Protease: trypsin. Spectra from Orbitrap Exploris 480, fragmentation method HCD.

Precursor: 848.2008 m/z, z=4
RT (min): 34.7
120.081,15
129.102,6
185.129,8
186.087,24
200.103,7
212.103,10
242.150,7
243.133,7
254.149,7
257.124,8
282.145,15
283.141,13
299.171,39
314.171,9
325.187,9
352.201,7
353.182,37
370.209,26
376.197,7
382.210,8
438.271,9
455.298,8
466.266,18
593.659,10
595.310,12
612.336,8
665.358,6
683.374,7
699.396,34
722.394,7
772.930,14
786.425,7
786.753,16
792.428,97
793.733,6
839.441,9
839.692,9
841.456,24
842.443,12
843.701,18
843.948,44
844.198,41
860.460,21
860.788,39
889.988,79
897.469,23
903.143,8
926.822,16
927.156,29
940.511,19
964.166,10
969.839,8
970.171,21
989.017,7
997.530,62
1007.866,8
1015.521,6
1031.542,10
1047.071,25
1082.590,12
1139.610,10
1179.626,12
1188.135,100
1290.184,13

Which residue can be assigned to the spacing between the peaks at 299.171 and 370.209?
The gap amounts to 71.038; the matching residue is alanine (A) at residue mass 71.037.

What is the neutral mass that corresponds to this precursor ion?
Neutral mass: 3388.774 Da; formula: (m/z − 1.00728) × 4.

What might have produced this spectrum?
QGIALEAQGFPNAVNTPHFPSVILRPGQSSTR (very strong)

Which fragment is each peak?
120.08 = imm(F), 185.13 = int IA, 186.09 = b2, 200.10 = int AQ, 212.10 = int PN, 242.15 = int GIA, 243.13 = int LE, 257.12 = int AQG, 282.15 = b3-NH3, 283.14 = int PNA, 299.17 = b3, 314.17 = int ALE, 352.20 = b4-H2O, 353.18 = b4-NH3, 370.21 = b4, 382.21 = int PNAV, 466.27 = b5-NH3, 593.66 = y16³⁺, 595.31 = b6-NH3, 612.34 = b6, 665.36 = y18³⁺, 683.37 = b7, 699.40 = y13²⁺, 772.93 = y14²⁺, 792.43 = y22³⁺, 841.46 = y15²⁺, 843.70 = prec-H2O⁴⁺, 843.95 = prec-NH3⁴⁺, 844.20 = prec-NH3⁴⁺+i, 860.46 = y24³⁺, 860.79 = y24³⁺+i, 889.99 = y16²⁺, 903.14 = y25³⁺, 926.82 = y26³⁺, 927.16 = y26³⁺+i, 940.51 = y17²⁺, 969.84 = y27³⁺, 970.17 = y27³⁺+i, 989.02 = y18-NH3²⁺, 997.53 = y18²⁺, 1015.52 = b10, 1047.07 = y19²⁺, 1082.59 = y20²⁺, 1139.61 = y21²⁺, 1179.63 = y22-NH3²⁺, 1188.14 = y22²⁺, 1290.18 = y24²⁺

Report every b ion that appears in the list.
b2, b3, b4, b6, b7 and b10.

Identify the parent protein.
Aldose 1-epimerase (Amuc_1309, B2URP8), residues 281 to 312.

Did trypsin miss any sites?
None were missed.